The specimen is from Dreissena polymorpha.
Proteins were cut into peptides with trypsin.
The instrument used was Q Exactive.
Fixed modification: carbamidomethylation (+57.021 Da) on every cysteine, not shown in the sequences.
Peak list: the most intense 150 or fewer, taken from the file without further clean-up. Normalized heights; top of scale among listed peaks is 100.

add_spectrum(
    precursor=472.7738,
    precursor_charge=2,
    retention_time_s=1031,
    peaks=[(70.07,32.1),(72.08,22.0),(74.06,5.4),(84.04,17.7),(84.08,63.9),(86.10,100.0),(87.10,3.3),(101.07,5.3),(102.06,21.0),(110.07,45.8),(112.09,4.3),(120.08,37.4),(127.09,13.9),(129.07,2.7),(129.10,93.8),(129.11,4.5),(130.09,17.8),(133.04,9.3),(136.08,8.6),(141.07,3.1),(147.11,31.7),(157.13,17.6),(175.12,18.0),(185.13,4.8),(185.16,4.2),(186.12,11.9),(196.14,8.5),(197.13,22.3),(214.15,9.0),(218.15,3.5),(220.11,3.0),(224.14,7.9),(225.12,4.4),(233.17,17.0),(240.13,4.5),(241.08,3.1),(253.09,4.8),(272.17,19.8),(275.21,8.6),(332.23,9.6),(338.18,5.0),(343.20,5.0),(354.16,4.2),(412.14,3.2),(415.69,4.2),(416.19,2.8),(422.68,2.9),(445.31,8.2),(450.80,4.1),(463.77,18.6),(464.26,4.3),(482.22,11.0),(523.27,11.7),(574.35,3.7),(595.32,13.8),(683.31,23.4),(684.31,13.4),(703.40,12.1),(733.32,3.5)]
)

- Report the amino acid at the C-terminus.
  It is lysine (K).

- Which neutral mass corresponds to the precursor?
  943.533 Da, from (m/z − 1.00728) × 2.

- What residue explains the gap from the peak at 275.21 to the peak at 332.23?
  Observed difference: 57.02. Matching residue: glycine (G). Residue mass: 57.02.

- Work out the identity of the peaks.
  147.11: y1+ +K | 275.21: y2+ +K | 332.23: y3+ +G | 445.31: y4+ +I | 574.35: y5+ +E | 703.40: y6+ +E | 129.10: y1-H2O+ | 130.09: y1-NH3+ | 224.14: b2-H2O+ | 225.12: b2-NH3+ | 354.16: b3-NH3+ | 482.22: b4-H2O+ | 101.07: a1+ | 214.15: a2+ | 343.20: a3+ | 463.77: parent-H2O++ | 464.26: parent-NH3++ | 84.04: Imm-E-H2O | 84.08: Imm-K-NH3 | 86.10: Imm-L/I | 102.06: Imm-E | 87.10: Imm-L/I isotope

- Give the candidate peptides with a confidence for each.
  #1 QLEEIGKK - very high, 99%

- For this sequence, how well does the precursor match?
  Referenced to the computed m/z of 472.7742, the error is -0.8 ppm.

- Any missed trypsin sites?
  Cleavage did not occur after K7; the total is 1.

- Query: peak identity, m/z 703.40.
  m/z 703.40 is identified as y6+, representing the last 6 residues (EEIGKK), charge 1+.

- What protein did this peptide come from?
  Thyroglobulin type-1 domain-containing protein (DPMN_080232, A0A9D4BTN7), residues 42 to 49.